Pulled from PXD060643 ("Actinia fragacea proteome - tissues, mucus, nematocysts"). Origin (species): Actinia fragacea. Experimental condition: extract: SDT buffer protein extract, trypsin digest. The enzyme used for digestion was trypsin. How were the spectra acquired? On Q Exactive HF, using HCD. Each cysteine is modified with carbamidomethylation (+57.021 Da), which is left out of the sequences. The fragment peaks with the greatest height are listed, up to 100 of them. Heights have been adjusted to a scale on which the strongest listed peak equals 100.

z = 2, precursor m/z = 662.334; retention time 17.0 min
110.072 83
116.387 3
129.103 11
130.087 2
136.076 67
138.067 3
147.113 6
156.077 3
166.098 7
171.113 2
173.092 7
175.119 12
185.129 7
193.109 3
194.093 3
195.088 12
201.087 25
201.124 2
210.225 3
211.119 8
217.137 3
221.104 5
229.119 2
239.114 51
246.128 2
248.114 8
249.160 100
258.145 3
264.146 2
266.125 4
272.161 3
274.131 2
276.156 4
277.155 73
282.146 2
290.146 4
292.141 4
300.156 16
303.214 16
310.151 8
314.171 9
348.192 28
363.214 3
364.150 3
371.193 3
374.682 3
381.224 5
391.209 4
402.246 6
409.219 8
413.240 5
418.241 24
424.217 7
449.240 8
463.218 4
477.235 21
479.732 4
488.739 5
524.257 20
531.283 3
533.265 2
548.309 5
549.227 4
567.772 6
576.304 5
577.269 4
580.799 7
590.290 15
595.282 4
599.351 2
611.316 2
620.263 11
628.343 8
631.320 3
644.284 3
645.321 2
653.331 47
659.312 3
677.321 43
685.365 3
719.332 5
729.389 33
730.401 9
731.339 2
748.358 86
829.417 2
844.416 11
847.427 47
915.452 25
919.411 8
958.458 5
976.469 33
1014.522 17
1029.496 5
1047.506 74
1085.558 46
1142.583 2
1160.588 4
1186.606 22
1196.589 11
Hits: {"YLAEVASGDDRK": "99%"}
Modifications: none; Calculated mass: 1322.6466 Da; Share of listed intensity explained: 63%; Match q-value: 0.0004; From protein: 14-3-3-like protein 2 (LOC116286467, A0A6P8H7Y1)
Peak annotations: 249.160 (a2+), 748.358 (y7+), 1047.506 (y10+), 277.155 (b2+), 136.076 (immonium Y), 653.331 (precursor-H2O++), 847.427 (y8+), 677.321 (y6+), 976.469 (y9+), 348.192 (b3+), 201.087 (int(AE)), 418.241 (y3+), 477.235 (b4+), 524.257 (y10++), 303.214 (y2+), 300.156 (int(AEV)), 590.290 (y5+), 129.103 (y1-H2O+), 314.171 (int(LAE)), 449.240 (a4+), 173.092 (int(AE-CO)), 185.129 (int(LA)), 424.217 (y8++), 580.799 (y11++), 147.113 (y1+), 413.240 (int(LAEV)), 1029.496 (y10-H2O+), 576.304 (b5+), 488.739 (y9++), 548.309 (a5+), 958.458 (y9-H2O+), 479.732 (y9-H2O++), 1160.588 (y11+), 371.193 (int(AEVA)), 258.145 (int(VAS)), 659.312 (y6-H2O+), 374.682 (y7++), 130.087 (y1-NH3+), 533.265 (y4+), 829.417 (y8-H2O+), 282.146 (int(AEV-H2O)), 229.119 (int(EV)), 731.339 (y7-NH3+), 171.113 (int(VA)), 1142.583 (y11-H2O+), 201.124 (int(EV-CO))